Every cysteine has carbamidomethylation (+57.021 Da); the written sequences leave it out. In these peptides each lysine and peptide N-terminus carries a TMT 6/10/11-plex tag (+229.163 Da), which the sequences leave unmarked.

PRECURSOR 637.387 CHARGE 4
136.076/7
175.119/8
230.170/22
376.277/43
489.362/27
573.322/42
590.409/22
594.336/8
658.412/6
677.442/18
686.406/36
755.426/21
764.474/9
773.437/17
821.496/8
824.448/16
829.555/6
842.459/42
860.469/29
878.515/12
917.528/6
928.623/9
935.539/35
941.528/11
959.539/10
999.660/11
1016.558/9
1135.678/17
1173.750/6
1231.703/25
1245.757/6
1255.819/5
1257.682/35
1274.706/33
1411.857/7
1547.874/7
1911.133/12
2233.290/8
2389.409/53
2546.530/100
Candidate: EKIVAPISDSPKPPPQR
Confidence: highly likely, 90%
PTMs: only the fixed ones | Bonds covered: 6 of 16 | Neutral mass: 2545.519 Da
Annotation:
- 2546.530: parent
- 230.170: whole tag
- 1135.678: y8
- 999.660: b5
- 928.623: b4
- 594.336: y5
- 175.119: y1
- 1411.857: b9
- 1547.874: y12
- 829.555: b3

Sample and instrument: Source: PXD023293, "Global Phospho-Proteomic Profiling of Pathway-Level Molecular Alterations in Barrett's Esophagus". Biological source: Homo sapiens. Recorded for this sample: material: esophageal biopsy; multiplexed: Barrett's esophagus, paired adjacent normal and non-Barrett's control biopsies. Protein digestion was performed with trypsin. Spectra from Q Exactive HF-X. These are deconvoluted peaks, so an ion of higher charge, the precursor included, can appear at its 1+ m/z.